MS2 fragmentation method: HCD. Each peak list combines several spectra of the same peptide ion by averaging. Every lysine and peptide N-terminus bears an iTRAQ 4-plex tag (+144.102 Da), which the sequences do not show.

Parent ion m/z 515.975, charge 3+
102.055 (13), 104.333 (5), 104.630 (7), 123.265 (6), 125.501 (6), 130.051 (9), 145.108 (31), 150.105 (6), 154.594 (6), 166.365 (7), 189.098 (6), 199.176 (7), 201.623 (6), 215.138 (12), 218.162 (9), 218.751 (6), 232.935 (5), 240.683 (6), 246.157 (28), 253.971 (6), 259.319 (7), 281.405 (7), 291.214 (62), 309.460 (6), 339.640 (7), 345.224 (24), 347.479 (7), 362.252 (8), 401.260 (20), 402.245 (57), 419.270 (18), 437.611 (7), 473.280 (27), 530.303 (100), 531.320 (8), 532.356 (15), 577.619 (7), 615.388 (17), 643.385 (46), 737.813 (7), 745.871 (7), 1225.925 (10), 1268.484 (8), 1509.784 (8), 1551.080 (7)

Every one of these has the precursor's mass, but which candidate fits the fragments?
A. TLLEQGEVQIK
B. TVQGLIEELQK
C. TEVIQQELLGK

Option: B; peptide: TVQGLIEELQK. Matched b and y ions per candidate: 4 for A, 8 for B and 2 for C.

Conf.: 99%
Interpreted peaks:
imm. E 102.06
intact tag 145.11
y2-NH3^2+ 201.62
a1 218.16
b1 246.16
y1 291.21
b2 345.22
y2-H2O 401.26
y2-NH3 402.25
y2 419.27
b3 473.28
b4 530.30
y3 532.36
a5 615.39
b5 643.39